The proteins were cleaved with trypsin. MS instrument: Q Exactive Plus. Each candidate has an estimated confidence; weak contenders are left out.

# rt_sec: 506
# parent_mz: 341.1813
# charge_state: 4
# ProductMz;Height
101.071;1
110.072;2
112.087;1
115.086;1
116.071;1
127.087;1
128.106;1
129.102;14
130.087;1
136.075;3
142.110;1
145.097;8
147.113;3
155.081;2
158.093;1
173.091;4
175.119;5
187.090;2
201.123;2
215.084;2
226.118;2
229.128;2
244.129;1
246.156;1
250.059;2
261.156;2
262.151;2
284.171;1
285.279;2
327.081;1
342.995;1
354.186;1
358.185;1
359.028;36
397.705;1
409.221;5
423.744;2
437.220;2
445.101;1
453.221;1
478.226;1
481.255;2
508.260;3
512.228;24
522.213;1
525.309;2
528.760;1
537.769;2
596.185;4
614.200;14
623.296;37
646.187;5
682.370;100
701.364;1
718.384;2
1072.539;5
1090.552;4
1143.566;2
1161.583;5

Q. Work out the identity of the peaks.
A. 129.102: y1-H2O; 130.087: y1-NH3; 147.113: y1; 201.123: b2; 244.129: y2-NH3; 261.156: y2; 423.744: y8++; 478.226: b10-H2O++; 481.255: y9++; 701.364: y7-NH3; 718.384: y7; 1072.539: y10-H2O; 1090.552: y10; 1143.566: y11-H2O; 1161.583: y11

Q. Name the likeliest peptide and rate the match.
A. VTAEDKGTGNKNK (prob. 0.99)

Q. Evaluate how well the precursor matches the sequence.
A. Since the calculated m/z is 341.1809, the error works out to +1.1 ppm.